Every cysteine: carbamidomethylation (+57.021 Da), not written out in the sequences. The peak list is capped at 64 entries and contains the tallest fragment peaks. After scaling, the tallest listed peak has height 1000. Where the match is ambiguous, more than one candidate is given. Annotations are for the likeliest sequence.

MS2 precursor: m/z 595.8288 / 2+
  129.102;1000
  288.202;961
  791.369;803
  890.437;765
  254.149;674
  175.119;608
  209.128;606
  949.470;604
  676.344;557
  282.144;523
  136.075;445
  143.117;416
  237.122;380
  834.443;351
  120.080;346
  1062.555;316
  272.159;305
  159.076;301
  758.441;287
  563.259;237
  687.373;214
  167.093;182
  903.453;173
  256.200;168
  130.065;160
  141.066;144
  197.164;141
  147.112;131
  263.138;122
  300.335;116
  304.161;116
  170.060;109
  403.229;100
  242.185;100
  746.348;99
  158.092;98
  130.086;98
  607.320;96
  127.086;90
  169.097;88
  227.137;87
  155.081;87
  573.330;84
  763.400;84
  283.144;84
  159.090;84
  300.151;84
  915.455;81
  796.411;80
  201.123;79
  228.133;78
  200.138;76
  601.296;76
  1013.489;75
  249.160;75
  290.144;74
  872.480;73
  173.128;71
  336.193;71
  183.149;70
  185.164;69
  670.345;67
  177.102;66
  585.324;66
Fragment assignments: 175.119 y1; 288.202 y2; 403.229 y3; 573.330 y5; 687.373 y6; 834.443 y7; 949.470 y8; 1062.555 y9; 242.185 b2; 903.453 b8; 158.092 y1-NH3; 670.345 y6-NH3; 601.296 b5-NH3; 120.080 immonium F
Interpretation: KLDFNLGDLR
Estimated confidence: 99%
Theoretical neutral mass: 1189.6455 Da; Mass error: -2.1 ppm; Intensity explained: 28%; Cleavages seen: 8 of 9

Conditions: Species: Arabidopsis thaliana. The proteins were cleaved with trypsin. Instrument: LTQ, HCD.